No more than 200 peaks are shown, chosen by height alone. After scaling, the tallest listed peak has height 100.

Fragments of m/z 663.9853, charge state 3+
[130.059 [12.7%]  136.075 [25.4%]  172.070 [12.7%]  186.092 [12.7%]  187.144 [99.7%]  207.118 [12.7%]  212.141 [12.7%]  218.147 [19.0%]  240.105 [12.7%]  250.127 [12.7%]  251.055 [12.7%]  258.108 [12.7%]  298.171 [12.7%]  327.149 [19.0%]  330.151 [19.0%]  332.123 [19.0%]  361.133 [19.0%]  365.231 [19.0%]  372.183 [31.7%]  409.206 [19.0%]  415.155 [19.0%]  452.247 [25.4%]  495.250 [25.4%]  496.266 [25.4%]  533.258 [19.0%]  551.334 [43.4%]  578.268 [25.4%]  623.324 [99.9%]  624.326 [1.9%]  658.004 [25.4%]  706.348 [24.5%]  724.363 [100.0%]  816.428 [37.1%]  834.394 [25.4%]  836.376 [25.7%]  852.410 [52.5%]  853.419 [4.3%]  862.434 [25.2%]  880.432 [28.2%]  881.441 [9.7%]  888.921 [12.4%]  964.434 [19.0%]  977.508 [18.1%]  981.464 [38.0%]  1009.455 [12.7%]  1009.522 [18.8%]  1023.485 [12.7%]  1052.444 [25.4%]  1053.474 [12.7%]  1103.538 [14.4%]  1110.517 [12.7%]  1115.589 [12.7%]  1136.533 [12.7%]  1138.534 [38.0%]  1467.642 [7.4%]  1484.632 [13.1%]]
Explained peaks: y2 (218.147), y4 (452.247), y6 (623.324), y7 (724.363), y8 (852.410), y9 (981.464), y10 (1110.517), y14 (1484.632), b8 (880.432), b10 (1138.534), y7-H2O (706.348), y8-H2O (834.394), y9-NH3 (964.434), y14-NH3 (1467.642), b8-H2O (862.434), a2 (187.144), GN internal (172.070), EQ internal (258.108), immonium Y (136.075), y6+i (624.326), y8+i (853.419), b8+i (881.441)
Peptide matches:
1) TIYKADTSEEQTGNSFAK (probable, 90%)
Modifications: none
Precursor mass error: +0.7 ppm
Intensity explained: 52%
Bonds covered: 8 of 17
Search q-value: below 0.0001
Source protein: Sodium/potassium-transporting ATPase subunit alpha (ATP1A4, A0A344X2S4)
Protein positions: 405-422
Residues the ladder does not order: T1-K4, A5-S8, G13-N14, S15-F16, A17-K18

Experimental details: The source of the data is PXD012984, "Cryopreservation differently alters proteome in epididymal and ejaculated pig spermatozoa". Sample origin: Sus scrofa domesticus. Sample details: material: spermatozoa. Digestion of the proteins employed trypsin. Run on TripleTOF 5600.